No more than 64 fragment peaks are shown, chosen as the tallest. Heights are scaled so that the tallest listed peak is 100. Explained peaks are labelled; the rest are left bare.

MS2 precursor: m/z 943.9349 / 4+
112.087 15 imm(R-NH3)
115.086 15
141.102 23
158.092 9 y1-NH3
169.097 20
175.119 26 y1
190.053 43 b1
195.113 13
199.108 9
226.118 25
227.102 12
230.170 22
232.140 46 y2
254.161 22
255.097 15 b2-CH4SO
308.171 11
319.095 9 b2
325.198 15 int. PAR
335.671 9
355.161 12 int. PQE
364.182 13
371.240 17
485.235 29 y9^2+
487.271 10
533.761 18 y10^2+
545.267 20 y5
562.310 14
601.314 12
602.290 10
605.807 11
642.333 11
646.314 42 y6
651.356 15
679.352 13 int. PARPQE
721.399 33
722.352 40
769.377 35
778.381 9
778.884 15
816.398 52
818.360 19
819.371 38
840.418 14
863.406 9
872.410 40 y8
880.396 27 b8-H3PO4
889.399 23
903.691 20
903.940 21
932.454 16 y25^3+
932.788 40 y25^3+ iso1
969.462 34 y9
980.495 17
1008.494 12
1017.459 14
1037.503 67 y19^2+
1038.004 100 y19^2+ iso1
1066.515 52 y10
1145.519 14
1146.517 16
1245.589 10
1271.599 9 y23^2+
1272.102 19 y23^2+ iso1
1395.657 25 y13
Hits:
1) [Acetyl]-M[Oxidation]EPAPARS[Phospho]PRPQQDPARPQEPTMPPPETPSEGR	very likely
Theoretical neutral mass: 3771.7135 Da
Explained intensity: 51%
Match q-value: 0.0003
Source protein: Protein PML (PML, P29590)
Position in protein: 1-33
Protein's organism: Homo sapiens
Measured neutral mass: 3771.710 Da

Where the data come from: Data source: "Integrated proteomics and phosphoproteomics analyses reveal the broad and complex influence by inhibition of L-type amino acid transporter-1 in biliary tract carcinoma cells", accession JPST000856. Source species: Homo sapiens. The sample: strain: KKU-100; material: biliary tract cancer cells; extract: IMAC phosphopeptide enrichment. Digestion protease: trypsin. These spectra were measured on Q Exactive.